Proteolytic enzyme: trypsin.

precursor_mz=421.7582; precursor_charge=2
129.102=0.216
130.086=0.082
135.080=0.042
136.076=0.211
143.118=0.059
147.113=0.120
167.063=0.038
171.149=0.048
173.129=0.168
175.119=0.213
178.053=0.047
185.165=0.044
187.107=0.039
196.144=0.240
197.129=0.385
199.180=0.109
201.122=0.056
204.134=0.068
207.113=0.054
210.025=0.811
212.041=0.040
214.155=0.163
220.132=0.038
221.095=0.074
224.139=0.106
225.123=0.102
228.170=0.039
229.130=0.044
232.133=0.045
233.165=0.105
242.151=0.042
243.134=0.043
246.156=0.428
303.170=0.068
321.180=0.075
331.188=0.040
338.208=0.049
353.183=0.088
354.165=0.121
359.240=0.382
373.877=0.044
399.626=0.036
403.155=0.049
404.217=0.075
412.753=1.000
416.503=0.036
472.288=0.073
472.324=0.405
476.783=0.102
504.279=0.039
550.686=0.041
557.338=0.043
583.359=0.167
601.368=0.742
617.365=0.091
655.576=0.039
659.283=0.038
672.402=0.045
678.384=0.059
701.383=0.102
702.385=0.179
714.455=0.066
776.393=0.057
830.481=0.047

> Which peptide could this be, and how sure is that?
QLELLAR, probability 85%; alternatively QLELIAR, probability 15%
Mass alone cannot separate the I and L versions.

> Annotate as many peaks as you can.
y1 at 175.12, y2 at 246.16, y3 at 359.24, y4 at 472.32, y5 at 601.37, y6 at 714.46, b2 at 242.15, y2-NH3 at 229.13, y5-H2O at 583.36, b2-H2O at 224.14, b2-NH3 at 225.12, b3-H2O at 353.18, b3-NH3 at 354.17, a2 at 214.16, precursor-H2O 2+ at 412.75, internal-LE at 243.13

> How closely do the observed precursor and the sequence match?
Theoretical m/z = 421.7584, thus error = -0.4 ppm.

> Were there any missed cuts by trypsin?
No.

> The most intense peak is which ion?
The ion observed at m/z 412.753 is precursor-H2O 2+. It represents the whole peptide after loss of water.

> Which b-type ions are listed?
b2.